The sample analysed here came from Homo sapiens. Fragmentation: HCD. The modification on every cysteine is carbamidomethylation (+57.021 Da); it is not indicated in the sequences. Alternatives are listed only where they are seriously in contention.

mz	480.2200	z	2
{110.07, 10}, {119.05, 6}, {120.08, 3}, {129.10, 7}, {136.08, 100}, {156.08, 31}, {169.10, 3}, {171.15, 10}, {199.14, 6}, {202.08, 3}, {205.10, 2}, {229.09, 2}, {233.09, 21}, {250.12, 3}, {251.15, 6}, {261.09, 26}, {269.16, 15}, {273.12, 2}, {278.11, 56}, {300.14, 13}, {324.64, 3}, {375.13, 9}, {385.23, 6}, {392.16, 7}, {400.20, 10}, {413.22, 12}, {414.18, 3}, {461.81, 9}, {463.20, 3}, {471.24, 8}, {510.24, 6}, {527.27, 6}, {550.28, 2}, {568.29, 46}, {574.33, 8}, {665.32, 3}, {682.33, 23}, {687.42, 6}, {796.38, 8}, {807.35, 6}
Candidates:
1) YNNPAMLH (90%)
Elemental formula: C42H62N12O12S | Theoretical neutral mass: 958.4331 Da | Intensity explained: 78% | Backbone bonds with an ion: 7 of 7 | Source protein: COP9 signalosome complex subunit 3 (COPS3, Q9UNS2) | Position in protein: 367-374 | Taxon: Homo sapiens
Marked peaks: 156.08: y(1), 269.16: y(2), 400.20: y(3), 471.24: y(4), 568.29: y(5), 682.33: y(6), 796.38: y(7), 278.11: b(2), 392.16: b(3), 251.15: y(2)-H2O, 665.32: y(6)-NH3, 261.09: b(2)-NH3, 375.13: b(3)-NH3, 250.12: a(2), 169.10: PA internal, 229.09: NN internal, 300.14: PAM internal, 413.22: PAML internal, 414.18: NPAM internal, 110.07: immonium H, 136.08: immonium Y